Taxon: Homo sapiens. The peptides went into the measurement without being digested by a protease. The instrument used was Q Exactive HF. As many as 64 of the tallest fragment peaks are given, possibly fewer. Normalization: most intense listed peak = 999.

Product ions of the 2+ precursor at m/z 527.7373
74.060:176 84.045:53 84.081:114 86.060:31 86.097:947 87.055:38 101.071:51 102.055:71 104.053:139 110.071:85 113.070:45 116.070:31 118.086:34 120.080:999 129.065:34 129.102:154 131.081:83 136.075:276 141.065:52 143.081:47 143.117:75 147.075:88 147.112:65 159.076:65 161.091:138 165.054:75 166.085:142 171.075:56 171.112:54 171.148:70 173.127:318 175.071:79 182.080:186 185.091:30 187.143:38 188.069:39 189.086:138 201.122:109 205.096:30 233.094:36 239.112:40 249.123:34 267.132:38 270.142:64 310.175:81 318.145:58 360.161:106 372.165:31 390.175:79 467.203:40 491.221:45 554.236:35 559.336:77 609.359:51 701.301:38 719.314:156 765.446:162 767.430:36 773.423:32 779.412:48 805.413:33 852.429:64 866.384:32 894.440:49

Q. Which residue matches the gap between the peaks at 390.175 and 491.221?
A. The peaks are 101.046 apart, matching threonine (T) with residue mass 101.048.

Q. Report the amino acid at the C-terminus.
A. It is phenylalanine (F).

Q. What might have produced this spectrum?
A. TSFPMTHSF
Estimated confidence: 99%

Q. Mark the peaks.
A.
a1: 74.06
M immonium: 104.05
H immonium: 110.07
F immonium: 120.08
a2: 161.09
y1: 166.09
b2-H2O: 171.08
b2: 189.09
b3-H2O: 318.15
y6++: 360.16
y3-H2O: 372.17
y3: 390.18
int(PMTH): 467.20
y4: 491.22
int(PMTHS): 554.24
y6-H2O: 701.30
y6: 719.31
y7: 866.38

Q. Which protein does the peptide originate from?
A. Mucin-3A (MUC3A, Q02505), residues 902 to 910 (other genes whose proteins hold it: 1).

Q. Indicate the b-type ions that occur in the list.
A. b2.